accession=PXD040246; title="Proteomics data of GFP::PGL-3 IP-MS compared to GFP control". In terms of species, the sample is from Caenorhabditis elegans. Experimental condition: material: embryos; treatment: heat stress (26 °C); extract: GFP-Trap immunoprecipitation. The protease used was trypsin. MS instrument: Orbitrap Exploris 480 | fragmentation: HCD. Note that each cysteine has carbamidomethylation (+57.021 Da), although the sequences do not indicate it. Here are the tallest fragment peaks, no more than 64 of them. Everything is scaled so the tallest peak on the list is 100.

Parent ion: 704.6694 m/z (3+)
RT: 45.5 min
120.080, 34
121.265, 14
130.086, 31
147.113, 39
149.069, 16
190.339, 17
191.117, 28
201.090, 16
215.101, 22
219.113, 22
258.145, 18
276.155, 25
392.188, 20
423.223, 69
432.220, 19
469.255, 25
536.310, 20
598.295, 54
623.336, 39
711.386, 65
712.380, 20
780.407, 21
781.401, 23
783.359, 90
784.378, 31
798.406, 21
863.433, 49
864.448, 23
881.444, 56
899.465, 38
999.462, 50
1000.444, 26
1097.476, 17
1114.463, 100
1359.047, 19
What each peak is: 147.113: y1, 276.155: y2, 423.223: y3, 536.310: y4, 623.336: y5, 783.359: y6, 392.188: y6²⁺, 999.462: y8, 1114.463: y9, 219.113: b2, 469.255: b4, 598.295: b5, 711.386: b6, 798.406: b7, 899.465: b8, 130.086: y1-NH3, 258.145: y2-H2O, 780.407: b7-H2O, 881.444: b8-H2O, 191.117: a2, 215.101: internal VD, 120.080: immonium F
Possible peptides:
1. AFIHELSTVDSECSIFEK 99%
Precursor error: -0.8 ppm
Share of listed intensity explained: 75%
Bonds covered: 14 of 17
Order taken from the database: A1-F2, I3-H4, S11-E12